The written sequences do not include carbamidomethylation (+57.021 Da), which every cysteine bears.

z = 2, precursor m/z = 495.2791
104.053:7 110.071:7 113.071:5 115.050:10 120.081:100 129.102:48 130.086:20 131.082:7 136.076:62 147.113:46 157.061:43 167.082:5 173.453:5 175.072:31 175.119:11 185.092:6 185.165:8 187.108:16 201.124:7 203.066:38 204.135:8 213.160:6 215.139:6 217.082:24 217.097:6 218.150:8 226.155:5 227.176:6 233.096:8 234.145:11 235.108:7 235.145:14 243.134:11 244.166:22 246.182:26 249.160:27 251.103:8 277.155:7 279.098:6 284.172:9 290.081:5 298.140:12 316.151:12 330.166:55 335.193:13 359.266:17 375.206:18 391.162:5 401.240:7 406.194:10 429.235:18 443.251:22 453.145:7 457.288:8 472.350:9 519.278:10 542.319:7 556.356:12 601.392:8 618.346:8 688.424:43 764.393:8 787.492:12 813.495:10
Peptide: SDVSEIIVK, very strong
Formula: C43H76N10O16 | Error: -0.4 ppm | Bonds covered: 7 of 8 | Protein: Response regulator receiver domain protein (HMPREF0397_0773, D5RC38) | Position in protein: 110-118 | Precursor neutral mass: 988.544 Da
Peak annotations: 129.102 -> y1-H2O, 130.086 -> y1-NH3, 147.113 -> y1, 175.072 -> a2, 203.066 -> b2, 246.182 -> y2, 298.140 -> internal VSE-H2O, 316.151 -> internal VSE, 330.166 -> internal SEI, 359.266 -> y3, 429.235 -> internal VSEI, 443.251 -> y8-NH3²⁺, 472.350 -> y4, 601.392 -> y5, 688.424 -> y6, 787.492 -> y7

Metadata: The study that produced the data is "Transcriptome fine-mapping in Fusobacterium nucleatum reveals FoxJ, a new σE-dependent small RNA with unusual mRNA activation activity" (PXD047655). The sample comes from Fusobacterium nucleatum subsp. nucleatum ATCC 23726. The sample: strain: ATCC 23726; material: cells; genome: NZ_CP028109.1. Protease: trypsin. Fragment spectra were generated by HCD and measured on Orbitrap Fusion.